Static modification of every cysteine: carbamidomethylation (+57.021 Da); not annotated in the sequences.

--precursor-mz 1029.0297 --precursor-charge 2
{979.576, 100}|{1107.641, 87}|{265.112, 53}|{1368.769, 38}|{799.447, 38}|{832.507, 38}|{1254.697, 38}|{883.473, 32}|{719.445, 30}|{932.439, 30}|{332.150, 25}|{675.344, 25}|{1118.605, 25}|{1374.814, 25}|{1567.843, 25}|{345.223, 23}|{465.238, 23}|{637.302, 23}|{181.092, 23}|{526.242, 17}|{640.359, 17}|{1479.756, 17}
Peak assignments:
345.223 y3
832.507 y7
979.576 y8
1107.641 y9
1254.697 y10
1368.769 y11
ID: EYPTPTNFQFLFNLGLR (good, 90%)
Modifications: none
Precursor error: +1.5 ppm
Backbone bonds with an ion: 6 of 16
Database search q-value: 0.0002
Measured neutral mass: 2056.045 Da
Residues the ladder does not order: E1-T6, L11-L14, G15-R17

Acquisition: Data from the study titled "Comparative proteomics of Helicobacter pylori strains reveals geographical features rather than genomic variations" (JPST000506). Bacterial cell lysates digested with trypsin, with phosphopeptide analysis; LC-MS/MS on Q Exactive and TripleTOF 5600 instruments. The proteins were cleaved with trypsin.